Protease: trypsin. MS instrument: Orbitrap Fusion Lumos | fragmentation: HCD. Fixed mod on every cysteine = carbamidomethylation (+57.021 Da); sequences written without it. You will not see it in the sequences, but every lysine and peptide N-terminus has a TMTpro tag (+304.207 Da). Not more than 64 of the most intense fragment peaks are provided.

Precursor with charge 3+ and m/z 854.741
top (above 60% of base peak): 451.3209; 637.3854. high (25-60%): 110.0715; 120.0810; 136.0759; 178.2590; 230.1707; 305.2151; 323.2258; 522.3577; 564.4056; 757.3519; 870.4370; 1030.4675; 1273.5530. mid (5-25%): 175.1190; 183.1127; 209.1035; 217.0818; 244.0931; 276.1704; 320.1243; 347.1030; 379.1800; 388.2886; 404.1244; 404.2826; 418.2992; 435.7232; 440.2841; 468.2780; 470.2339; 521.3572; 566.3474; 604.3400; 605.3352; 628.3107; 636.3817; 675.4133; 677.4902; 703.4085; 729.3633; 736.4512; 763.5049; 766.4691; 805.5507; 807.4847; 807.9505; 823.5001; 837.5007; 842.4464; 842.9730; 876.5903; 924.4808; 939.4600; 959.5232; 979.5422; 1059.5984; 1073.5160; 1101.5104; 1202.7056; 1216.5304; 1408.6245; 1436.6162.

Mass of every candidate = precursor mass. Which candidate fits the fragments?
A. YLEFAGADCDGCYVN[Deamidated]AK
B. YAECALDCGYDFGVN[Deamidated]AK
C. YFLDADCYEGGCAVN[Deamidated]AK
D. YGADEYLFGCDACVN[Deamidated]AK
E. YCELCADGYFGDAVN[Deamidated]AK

Answer: E, YCELCADGYFGDAVN[Deamidated]AK.

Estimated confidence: 0.99
Annotation:
imm F	120.0810
imm Y	136.0759
int(ADG)	244.0931
whole tag	305.2151
int(FGD)	320.1243
int(CAD)	347.1030
int(CADG)	404.1244
a1	440.2841
y1	451.3209
b1	468.2780
y2	522.3577
b2	628.3107
y3	637.3854
a3	729.3633
y4	736.4512
b3	757.3519
y5	807.4847
a4	842.4464
b4	870.4370
y7	979.5422
b5	1030.4675
a6	1073.5160
b6	1101.5104
b7	1216.5304
b8	1273.5530
a9	1408.6245
b9	1436.6162